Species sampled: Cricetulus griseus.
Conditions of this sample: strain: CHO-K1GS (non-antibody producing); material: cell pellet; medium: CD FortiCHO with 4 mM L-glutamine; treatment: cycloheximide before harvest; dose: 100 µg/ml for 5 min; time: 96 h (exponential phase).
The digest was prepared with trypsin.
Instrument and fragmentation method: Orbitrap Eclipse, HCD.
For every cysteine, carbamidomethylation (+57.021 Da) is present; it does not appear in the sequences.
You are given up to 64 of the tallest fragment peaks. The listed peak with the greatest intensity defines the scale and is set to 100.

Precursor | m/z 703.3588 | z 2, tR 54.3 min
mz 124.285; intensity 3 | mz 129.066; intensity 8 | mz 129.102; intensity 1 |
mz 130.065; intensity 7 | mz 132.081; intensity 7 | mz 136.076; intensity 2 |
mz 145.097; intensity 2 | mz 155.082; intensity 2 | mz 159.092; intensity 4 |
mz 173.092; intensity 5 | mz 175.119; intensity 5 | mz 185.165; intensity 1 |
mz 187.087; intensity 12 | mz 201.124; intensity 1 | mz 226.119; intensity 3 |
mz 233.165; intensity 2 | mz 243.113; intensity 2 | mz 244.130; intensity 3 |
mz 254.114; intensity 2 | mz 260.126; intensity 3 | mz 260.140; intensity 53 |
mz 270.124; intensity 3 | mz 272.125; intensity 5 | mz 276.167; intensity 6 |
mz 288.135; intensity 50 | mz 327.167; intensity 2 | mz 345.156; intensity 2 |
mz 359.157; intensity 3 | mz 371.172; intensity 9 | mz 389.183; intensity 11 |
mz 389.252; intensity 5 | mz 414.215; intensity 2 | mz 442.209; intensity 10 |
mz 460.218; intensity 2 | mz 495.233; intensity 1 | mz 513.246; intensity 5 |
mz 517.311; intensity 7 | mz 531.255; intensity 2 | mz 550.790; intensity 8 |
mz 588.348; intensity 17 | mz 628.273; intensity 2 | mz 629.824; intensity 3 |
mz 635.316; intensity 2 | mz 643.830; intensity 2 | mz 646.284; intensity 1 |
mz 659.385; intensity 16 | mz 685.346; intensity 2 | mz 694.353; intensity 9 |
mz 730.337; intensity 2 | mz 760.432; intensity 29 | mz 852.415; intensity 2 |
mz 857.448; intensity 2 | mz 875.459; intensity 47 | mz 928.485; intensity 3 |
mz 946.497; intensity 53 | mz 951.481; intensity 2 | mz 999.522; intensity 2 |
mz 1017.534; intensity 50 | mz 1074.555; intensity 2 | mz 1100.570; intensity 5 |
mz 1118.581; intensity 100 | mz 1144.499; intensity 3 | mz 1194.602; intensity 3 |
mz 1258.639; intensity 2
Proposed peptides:
  TWTAADTAAQITR [secure]
Molecular formula: C60H96N18O21
Theoretical neutral mass: 1404.6997 Da
Mass error: +2.3 ppm
Measured neutral mass: 1404.703 Da
Order taken from the database: T1-W2
Marked peaks:
internal TA-28	145.097
internal TA-18	155.082
imm W	159.092
internal TA	173.092
y1	175.119
internal TAA-18	226.119
internal TAA	244.130
a2	260.140
b2-18	270.124
y2	276.167
b2	288.135
internal TAAD	359.157
b3-18	371.172
b3	389.183
y3	389.252
b4-18	442.209
b4	460.218
b5-18	513.246
y4	517.311
b5	531.255
y11-18^2	550.790
y5	588.348
b6-18	628.273
y12-18^2	643.830
b6	646.284
y6	659.385
p-18^2	694.353
y7	760.432
y8-18	857.448
y8	875.459
y9-18	928.485
y9	946.497
y10-18	999.522
y10	1017.534
y11-18	1100.570
y11	1118.581